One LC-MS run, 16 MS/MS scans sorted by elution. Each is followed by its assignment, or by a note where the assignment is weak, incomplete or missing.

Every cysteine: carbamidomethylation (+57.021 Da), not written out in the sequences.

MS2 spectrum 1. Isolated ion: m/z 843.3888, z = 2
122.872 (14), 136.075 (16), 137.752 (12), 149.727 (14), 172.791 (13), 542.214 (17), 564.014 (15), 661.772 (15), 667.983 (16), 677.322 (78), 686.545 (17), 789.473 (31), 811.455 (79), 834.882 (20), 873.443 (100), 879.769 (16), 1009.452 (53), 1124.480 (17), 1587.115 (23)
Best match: YRLEDSVTYHCSR 60%
Fragment ions:
1009.45	y8
1124.48	y9
677.32	b5
542.21	y4-17
834.88	prec-17^2
136.08	imm(Y)

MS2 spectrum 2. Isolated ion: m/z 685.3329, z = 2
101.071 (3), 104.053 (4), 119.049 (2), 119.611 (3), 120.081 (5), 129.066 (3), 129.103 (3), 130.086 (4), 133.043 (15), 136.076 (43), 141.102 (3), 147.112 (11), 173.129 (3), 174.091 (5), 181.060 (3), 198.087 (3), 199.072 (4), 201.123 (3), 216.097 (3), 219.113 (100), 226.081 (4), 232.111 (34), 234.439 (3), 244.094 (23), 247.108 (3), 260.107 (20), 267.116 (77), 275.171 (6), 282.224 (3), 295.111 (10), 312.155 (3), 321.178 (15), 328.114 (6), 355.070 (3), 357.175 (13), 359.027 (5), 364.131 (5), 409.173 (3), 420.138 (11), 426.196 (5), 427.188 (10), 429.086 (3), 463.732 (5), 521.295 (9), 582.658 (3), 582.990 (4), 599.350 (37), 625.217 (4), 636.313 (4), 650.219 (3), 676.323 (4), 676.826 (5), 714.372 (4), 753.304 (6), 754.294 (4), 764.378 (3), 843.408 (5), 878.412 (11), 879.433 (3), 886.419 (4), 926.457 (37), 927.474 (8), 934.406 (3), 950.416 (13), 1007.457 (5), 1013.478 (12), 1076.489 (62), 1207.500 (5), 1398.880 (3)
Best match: QDLSPDDPQVQK 99%
Fragment ions:
147.11	y1
275.17	y2
599.35	y5
714.37	y6
926.46	y8
463.73	y8^2
1013.48	y9
244.09	b2
357.18	b3
129.10	y1-18
130.09	y1-17
226.08	b2-18
426.20	b4-18
753.30	b7-18
754.29	b7-17
101.07	a1
216.10	a2
676.32	prec-18^2
328.11	internal PDD
676.83	prec-18^2 isotope

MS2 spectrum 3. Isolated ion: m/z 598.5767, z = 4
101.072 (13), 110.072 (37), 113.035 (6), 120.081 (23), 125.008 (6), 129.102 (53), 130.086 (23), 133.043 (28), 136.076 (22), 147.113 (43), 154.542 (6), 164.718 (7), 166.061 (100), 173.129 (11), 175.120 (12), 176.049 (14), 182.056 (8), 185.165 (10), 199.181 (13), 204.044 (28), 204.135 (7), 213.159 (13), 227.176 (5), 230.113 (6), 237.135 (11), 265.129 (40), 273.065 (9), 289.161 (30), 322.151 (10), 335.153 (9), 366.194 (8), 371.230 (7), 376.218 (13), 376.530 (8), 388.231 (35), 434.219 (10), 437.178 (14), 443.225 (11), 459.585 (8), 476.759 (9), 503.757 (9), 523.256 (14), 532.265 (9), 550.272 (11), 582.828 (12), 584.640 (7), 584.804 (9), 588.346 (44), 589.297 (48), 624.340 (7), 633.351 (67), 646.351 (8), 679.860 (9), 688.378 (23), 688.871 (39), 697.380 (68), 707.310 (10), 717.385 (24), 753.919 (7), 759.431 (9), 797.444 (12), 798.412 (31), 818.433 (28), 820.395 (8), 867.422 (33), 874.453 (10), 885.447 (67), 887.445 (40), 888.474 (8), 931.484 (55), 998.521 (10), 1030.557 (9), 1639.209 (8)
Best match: VLRENADSLQTSLRPHADQLK 90%
Fragment ions:
147.11	y1
582.83	y10^2
633.35	y11^2
697.38	y12^2
753.92	y13^2
797.44	y14^2
213.16	b2
798.41	b7
885.45	b8
443.23	b8^2
998.52	b9
129.10	y1-18
130.09	y1-17
371.23	y3-17
624.34	y11-18^2
688.38	y12-18^2
688.87	y12-17^2
867.42	b8-18
434.22	b8-18^2
185.17	a2
101.07	imm(Q)
110.07	imm(H)

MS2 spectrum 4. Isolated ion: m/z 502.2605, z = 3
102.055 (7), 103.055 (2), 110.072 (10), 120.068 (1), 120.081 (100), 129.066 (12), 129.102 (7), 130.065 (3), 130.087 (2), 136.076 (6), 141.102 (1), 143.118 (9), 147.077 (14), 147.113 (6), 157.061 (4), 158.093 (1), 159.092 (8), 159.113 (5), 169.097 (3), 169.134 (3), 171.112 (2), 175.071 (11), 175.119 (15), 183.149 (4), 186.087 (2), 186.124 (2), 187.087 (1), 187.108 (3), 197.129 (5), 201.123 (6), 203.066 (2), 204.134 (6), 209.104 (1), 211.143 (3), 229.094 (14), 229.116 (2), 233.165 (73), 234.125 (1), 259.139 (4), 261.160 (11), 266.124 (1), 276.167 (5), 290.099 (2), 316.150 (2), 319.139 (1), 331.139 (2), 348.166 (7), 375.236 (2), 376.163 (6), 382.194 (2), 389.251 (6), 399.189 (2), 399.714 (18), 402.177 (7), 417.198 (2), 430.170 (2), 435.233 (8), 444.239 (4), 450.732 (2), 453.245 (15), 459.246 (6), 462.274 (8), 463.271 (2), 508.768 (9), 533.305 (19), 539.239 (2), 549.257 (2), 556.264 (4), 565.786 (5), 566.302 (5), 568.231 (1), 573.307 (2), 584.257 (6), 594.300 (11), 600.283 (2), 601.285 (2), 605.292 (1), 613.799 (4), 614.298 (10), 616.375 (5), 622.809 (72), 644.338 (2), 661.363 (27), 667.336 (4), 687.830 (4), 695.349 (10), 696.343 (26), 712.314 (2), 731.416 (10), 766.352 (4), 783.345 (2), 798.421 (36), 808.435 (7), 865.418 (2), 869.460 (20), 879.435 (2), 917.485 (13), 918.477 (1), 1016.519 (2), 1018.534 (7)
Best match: LFGGNFAHQASVTR 99%
Fragment ions:
175.12	y1
276.17	y2
375.24	y3
533.31	y5
661.36	y6
798.42	y7
399.71	y7^2
869.46	y8
435.23	y8^2
1016.52	y9
508.77	y9^2
565.79	y10^2
594.30	y11^2
622.81	y12^2
696.34	y13^2
261.16	b2
158.09	y1-17
259.14	y2-17
644.34	y6-17
613.80	y12-18^2
614.30	y12-17^2
687.83	y13-17^2
233.17	a2
159.11	internal SV-28
169.10	internal SV-18
187.11	internal SV
201.12	internal VT
209.10	internal AH
229.09	internal GGN
266.12	internal HQ
319.14	internal GNF
376.16	internal FGGN
110.07	imm(H)
120.08	imm(F)

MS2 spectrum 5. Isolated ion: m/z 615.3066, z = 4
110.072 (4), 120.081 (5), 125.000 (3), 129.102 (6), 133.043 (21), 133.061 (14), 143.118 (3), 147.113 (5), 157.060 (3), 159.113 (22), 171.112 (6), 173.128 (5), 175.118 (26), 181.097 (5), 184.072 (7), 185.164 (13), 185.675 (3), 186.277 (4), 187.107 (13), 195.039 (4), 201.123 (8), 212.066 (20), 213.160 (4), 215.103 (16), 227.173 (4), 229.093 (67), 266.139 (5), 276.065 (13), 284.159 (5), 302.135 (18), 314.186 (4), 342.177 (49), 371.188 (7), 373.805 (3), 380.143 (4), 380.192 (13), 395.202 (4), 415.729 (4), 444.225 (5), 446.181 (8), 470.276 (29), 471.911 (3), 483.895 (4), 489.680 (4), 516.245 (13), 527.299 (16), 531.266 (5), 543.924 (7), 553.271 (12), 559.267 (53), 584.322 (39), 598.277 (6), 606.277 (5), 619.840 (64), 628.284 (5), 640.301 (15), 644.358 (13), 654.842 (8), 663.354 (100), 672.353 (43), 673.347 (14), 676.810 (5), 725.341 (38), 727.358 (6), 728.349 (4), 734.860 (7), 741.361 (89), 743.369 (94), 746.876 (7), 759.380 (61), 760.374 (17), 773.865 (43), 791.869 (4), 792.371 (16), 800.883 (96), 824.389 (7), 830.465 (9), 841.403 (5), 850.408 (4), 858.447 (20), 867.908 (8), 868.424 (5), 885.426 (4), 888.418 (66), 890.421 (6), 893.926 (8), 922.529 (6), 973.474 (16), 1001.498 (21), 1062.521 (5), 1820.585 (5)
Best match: CREILSVDCSANNPAQAQLRR 99%
Fragment ions:
175.12	y1
470.28	y8^2
527.30	y9^2
584.32	y10^2
619.84	y11^2
663.35	y12^2
743.37	y13^2
800.88	y14^2
850.41	y15^2
893.93	y16^2
446.18	b3
559.27	b4
672.35	b5
759.38	b6
380.19	b6^2
858.45	b7
973.47	b8
922.53	y8-17
654.84	y12-17^2
734.86	y13-17^2
791.87	y14-18^2
792.37	y14-17^2
841.40	y15-18^2
885.43	y16-17^2
1062.52	y19-18^2
741.36	b6-18
371.19	b6-18^2
133.04	a1
531.27	a4
159.11	internal SV-28
173.13	internal LS-28
187.11	internal SV
201.12	internal LS
215.10	internal VD
227.17	internal IL
229.09	internal NN
276.07	internal DC
302.14	internal SVD

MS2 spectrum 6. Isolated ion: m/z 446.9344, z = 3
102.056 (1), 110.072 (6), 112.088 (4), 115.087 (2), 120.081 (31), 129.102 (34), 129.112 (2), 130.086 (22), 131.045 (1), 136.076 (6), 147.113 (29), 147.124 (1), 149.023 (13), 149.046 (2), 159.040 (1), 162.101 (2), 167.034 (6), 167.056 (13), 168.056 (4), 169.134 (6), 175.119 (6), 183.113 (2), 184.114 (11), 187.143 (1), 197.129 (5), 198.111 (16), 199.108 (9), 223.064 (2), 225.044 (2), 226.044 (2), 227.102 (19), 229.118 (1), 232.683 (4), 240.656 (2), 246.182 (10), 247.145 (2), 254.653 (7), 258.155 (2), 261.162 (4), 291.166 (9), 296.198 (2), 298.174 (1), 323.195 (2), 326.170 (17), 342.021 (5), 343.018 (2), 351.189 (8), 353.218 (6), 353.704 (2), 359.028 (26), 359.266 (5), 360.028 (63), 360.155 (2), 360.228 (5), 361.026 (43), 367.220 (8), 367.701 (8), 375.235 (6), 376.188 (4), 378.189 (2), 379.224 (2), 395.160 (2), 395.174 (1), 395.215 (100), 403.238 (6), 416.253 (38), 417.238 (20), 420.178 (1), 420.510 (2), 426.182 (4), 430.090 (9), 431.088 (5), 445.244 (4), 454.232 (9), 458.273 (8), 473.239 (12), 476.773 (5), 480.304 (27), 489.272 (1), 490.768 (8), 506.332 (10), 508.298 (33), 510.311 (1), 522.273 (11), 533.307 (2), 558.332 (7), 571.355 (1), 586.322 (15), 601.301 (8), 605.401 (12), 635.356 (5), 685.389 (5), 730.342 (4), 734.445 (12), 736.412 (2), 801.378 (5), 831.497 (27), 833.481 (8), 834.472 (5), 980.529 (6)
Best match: RTHLPEVFLVK 99%
Fragment ions:
147.11	y1
246.18	y2
359.27	y3
506.33	y4
605.40	y5
734.45	y6
831.50	y7
416.25	y7^2
258.16	b2
395.22	b3
198.11	b3^2
508.30	b4
254.65	b4^2
367.70	b6^2
417.24	b7^2
980.53	b8
490.77	b8^2
129.10	y1-18
130.09	y1-17
378.19	b3-17
129.11	a1
367.22	a3
480.30	a4
199.11	internal PE-28
227.10	internal PE
229.12	internal EV
247.15	internal VF
261.16	internal FL
326.17	internal PEV
360.23	internal VFL
376.19	internal EVF
473.24	internal PEVF
489.27	internal EVFL
586.32	internal PEVFL
685.39	internal PEVFLV
102.06	imm(E)
110.07	imm(H)
112.09	imm(R-17)
120.08	imm(F)

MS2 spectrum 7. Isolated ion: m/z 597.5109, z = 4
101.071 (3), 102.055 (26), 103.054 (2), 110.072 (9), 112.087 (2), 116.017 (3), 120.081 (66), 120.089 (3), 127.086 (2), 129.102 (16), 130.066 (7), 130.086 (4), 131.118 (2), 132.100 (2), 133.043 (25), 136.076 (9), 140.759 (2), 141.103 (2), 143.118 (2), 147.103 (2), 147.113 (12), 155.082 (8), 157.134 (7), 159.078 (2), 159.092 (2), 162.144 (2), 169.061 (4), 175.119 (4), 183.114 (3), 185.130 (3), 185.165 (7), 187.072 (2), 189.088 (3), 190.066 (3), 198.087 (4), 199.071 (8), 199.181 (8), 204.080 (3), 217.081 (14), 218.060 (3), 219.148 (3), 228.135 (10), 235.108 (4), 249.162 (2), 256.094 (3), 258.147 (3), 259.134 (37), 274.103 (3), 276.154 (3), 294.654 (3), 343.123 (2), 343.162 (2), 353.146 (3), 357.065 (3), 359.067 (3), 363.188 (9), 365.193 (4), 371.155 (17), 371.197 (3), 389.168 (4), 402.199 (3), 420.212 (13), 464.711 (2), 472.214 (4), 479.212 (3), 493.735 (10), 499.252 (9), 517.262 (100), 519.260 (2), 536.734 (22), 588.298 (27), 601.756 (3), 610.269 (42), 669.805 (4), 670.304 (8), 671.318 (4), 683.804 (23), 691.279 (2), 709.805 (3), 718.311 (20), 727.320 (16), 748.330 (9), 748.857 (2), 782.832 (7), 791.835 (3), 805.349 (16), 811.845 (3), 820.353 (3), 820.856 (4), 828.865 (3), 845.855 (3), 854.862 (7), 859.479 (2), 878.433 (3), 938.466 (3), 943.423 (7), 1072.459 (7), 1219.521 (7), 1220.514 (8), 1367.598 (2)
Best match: INHCRFDEFFSEGCAPGSEK 99%
Fragment ions:
147.11	y1
276.15	y2
363.19	y3
420.21	y4
517.26	y5
259.13	y5^2
588.30	y6
294.65	y6^2
748.33	y7
805.35	y8
228.14	b2
365.19	b3
943.42	b7
472.21	b7^2
1072.46	b8
536.73	b8^2
1219.52	b9
610.27	b9^2
683.80	b10^2
727.32	b11^2
791.84	b12^2
820.35	b13^2
129.10	y1-18
130.09	y1-17
258.15	y2-18
130.07	y2-17^2
402.20	y4-18
499.25	y5-18
601.76	b9-17^2
718.31	b11-18^2
782.83	b12-18^2
811.85	b13-17^2
127.09	internal PG-28
155.08	internal PG
159.08	internal EG-28
169.06	internal EG-18
187.07	internal EG
189.09	internal SE-28
190.07	internal GC-28
199.07	internal SE-18
217.08	internal SE
218.06	internal GC
235.11	internal FS
256.09	internal SEG-18
274.10	internal SEG
371.16	internal PGSE
102.06	imm(E)
110.07	imm(H)
112.09	imm(R-17)
120.08	imm(F)
133.04	imm(C(cam))
820.86	b13^2 isotope
1220.51	b9 isotope

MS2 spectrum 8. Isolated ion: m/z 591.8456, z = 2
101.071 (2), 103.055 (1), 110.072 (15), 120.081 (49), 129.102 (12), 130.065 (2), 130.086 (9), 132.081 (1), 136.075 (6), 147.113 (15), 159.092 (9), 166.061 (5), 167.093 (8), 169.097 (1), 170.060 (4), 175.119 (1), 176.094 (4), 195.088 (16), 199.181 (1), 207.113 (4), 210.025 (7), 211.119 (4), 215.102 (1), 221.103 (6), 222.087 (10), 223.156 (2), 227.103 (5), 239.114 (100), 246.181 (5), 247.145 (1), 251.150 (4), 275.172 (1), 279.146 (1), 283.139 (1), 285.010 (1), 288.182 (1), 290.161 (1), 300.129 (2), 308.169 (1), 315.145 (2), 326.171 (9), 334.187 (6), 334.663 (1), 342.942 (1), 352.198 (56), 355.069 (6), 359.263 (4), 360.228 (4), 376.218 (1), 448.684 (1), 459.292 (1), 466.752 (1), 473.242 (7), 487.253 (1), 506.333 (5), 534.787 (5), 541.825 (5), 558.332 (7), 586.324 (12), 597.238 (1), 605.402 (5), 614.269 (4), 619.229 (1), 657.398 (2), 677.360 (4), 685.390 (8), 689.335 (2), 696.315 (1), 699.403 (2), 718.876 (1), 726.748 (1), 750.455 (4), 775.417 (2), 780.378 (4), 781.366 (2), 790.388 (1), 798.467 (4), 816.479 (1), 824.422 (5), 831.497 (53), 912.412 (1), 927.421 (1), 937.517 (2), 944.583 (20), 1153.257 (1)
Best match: THLPEVFLVK 99%
Fragment ions:
147.11	y1
246.18	y2
359.26	y3
506.33	y4
605.40	y5
831.50	y7
944.58	y8
239.11	b2
352.20	b3
677.36	b6
824.42	b7
937.52	b8
129.10	y1-18
130.09	y1-17
221.10	b2-18
334.19	b3-18
211.12	a2
223.16	internal HL-28
227.10	internal PE
247.15	internal VF
251.15	internal HL
326.17	internal PEV
360.23	internal VFL
473.24	internal PEVF
586.32	internal PEVFL
685.39	internal PEVFLV
110.07	imm(H)
120.08	imm(F)

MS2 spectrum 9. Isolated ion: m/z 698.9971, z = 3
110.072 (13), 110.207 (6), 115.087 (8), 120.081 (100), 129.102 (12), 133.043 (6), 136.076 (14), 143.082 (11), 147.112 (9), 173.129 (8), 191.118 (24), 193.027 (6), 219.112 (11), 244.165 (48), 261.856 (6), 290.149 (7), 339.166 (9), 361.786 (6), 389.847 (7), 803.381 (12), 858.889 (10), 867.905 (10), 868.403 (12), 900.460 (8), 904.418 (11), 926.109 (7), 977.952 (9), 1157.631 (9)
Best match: AAFAECCQAADKAACLLPK 90%
Fragment ions:
147.11	y1
244.17	y2
1157.63	y11
803.38	y14^2
867.91	y15^2
143.08	b2
290.15	b3
129.10	y1-18
858.89	y15-18^2
115.09	a2
191.12	internal AF-28
219.11	internal AF
120.08	imm(F)
133.04	imm(C(cam))
868.40	y15^2 isotope

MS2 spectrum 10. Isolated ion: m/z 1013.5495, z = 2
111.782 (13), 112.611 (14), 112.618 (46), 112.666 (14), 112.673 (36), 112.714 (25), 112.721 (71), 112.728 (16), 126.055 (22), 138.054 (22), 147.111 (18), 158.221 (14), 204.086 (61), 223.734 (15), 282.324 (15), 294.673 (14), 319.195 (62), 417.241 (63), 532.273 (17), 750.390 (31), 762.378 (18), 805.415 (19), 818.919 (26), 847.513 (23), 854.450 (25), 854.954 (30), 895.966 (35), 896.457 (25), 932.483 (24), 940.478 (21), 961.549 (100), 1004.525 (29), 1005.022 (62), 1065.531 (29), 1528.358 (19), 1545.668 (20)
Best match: VRVELLHNPAFCSLATAK 90%
Fragment ions:
147.11	y1
319.20	y3
750.39	y7
1065.53	y10
847.51	b7
961.55	b8
762.38	b13^2
818.92	b14^2
854.45	b15^2
940.48	b17^2
895.97	b16-18^2
896.46	b16-17^2
1004.53	prec-18^2
1005.02	prec-17^2
854.95	b15^2 isotope

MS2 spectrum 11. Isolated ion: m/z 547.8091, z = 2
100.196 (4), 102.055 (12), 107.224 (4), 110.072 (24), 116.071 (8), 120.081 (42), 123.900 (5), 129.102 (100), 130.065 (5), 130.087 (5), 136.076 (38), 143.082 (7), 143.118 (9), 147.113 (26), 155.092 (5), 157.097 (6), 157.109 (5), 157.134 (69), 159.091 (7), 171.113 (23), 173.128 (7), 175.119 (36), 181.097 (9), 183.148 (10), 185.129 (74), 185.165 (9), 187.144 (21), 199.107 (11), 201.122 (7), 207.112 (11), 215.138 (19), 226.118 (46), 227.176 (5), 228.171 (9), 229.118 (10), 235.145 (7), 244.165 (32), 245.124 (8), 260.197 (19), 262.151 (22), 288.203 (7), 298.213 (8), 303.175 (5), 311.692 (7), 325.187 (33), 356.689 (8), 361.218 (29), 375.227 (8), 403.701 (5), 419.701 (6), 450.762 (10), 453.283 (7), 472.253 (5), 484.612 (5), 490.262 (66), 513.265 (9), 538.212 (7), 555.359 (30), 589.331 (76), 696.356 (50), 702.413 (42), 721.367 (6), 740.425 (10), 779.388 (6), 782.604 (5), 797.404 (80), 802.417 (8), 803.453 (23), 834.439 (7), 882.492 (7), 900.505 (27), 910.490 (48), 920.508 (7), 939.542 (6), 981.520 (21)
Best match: LAITGTYDLK 99%
Fragment ions:
147.11	y1
260.20	y2
375.23	y3
696.36	y6
797.40	y7
910.49	y8
981.52	y9
185.13	b2
298.21	b3
129.10	y1-18
130.09	y1-17
779.39	y7-18
157.13	a2
136.08	imm(Y)
Further peaks fit a co-eluting peptide: KVPQVSTPTLVEVSR (3+), giving y1 175.12, b2 228.17, y2 262.15, y3 361.22, b4 453.28, y4 490.26, y5 589.33, y6 702.41, b7 740.43

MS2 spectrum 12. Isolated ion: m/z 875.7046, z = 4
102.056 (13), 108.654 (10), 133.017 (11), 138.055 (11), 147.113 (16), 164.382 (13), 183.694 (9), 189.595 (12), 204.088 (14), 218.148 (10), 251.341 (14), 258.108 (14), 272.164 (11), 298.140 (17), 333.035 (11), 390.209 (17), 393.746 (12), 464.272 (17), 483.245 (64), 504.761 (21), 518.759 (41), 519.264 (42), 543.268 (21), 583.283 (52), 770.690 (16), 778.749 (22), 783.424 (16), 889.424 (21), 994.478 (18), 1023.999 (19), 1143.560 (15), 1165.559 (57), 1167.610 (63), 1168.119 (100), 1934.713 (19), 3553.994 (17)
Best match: ARVHVSEEGAEPEAMLQVLGPKPALPAGTEDTAK isolated at M+1 80%; else ARVHVSEEGAEPEAMLEVLGPKPALPAGTEDTAK 10%
Another sequence also explains some of the peaks.
Fragment ions for the leading candidate:
147.11	y1
218.15	y2
889.42	y9
783.42	y16^2
1167.61	y23^2
778.75	y23^3
464.27	b4
390.21	b7^2
483.25	b9^2
518.76	b10^2
1165.56	b11
583.28	b11^2
1024.00	b19^2
258.11	internal EGA
298.14	internal AEP
102.06	imm(E)
519.26	b10^2 isotope
1168.12	y23^2 isotope

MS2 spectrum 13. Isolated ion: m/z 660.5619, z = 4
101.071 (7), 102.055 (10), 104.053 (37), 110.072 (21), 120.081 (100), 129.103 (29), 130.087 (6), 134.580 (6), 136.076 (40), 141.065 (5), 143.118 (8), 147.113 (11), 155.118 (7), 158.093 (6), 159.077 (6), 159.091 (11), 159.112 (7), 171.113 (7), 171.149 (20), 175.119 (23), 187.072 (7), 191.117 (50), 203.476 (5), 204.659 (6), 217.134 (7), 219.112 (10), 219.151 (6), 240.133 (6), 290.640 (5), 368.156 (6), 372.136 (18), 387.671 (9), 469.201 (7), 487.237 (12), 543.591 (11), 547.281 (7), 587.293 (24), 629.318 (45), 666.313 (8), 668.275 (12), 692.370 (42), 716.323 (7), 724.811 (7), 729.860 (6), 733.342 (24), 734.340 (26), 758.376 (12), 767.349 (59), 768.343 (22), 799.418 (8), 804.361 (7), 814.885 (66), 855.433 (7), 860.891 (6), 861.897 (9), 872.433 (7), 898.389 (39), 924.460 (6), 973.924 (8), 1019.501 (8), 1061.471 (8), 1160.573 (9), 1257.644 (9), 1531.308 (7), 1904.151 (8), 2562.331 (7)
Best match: THEGWGVMLPCNPPAHYPGLSYR 90%
Fragment ions:
175.12	y1
692.37	y6
855.43	y7
1160.57	y10
1257.64	y11
629.32	y11^2
814.89	y14^2
543.59	y14^3
368.16	b3
668.28	b6
767.35	b7
898.39	b8
158.09	y1-17
143.12	internal GL-28
159.08	internal EG-28
171.11	internal GL
187.07	internal EG
372.14	internal PCN
102.06	imm(E)
104.05	imm(M)
110.07	imm(H)
136.08	imm(Y)
159.09	imm(W)

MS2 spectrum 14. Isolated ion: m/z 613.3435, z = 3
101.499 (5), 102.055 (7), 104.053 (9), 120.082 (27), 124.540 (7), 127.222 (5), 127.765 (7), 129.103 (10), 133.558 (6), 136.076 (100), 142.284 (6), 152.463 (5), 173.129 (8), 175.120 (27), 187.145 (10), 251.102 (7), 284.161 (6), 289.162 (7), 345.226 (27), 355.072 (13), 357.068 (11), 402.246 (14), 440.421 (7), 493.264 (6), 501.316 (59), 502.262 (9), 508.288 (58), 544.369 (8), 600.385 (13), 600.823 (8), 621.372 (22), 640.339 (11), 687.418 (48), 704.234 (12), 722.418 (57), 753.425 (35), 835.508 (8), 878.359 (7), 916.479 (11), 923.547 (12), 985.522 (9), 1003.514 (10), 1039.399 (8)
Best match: DLRPGTLYSLTLYGLR 99%
Fragment ions:
175.12	y1
345.23	y3
508.29	y4
621.37	y5
722.42	y6
835.51	y7
640.34	b6
753.43	b7
916.48	b8
1003.51	b9
502.26	b9^2
985.52	b9-18
493.26	b9-18^2
600.82	b11-17^2
251.10	internal YS
136.08	imm(Y)

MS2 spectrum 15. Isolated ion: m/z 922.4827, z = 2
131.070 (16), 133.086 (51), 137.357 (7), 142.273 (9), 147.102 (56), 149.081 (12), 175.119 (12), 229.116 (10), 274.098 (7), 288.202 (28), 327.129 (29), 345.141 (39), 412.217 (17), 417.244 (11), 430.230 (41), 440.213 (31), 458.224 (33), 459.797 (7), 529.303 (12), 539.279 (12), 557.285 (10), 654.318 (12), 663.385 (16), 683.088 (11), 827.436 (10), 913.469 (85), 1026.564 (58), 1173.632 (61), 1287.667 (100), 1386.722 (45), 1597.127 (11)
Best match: AGTDLVNFLSYFVELR 99%
Fragment ions:
175.12	y1
288.20	y2
417.24	y3
663.39	y5
913.47	y7
1026.56	y8
1173.63	y9
1287.67	y10
1386.72	y11
345.14	b4
458.22	b5
557.29	b6
327.13	b4-18
440.21	b5-18
539.28	b6-18
654.32	b7-17
430.23	a5
229.12	internal DL

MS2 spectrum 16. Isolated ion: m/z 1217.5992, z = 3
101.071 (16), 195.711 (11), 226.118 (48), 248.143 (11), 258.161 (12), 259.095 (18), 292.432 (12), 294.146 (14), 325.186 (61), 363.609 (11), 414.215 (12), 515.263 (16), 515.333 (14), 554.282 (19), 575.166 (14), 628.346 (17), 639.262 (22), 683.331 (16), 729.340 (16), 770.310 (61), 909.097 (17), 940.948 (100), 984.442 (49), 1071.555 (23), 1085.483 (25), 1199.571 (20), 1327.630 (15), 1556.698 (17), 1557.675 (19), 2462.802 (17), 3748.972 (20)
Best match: WVQTLSEQVQEELLSPQVTQELTTLMDETM(+15.99)K 90%
Fragment ions:
294.15	y2
639.26	y5
770.31	y6
984.44	y8
1085.48	y9
1327.63	y11
1556.70	y13
940.95	y16^2
414.22	b3
515.26	b4
628.35	b5
1071.56	b9
258.16	a2
226.12	internal PQ
259.10	internal EE
325.19	internal PQV
101.07	imm(Q)

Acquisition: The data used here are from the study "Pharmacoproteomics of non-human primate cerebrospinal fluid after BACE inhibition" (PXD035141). organism=Macaca mulatta. Sample details: material: cerebrospinal fluid. Digestion enzyme: trypsin. Fragmentation was carried out by HCD, with Q Exactive as the instrument.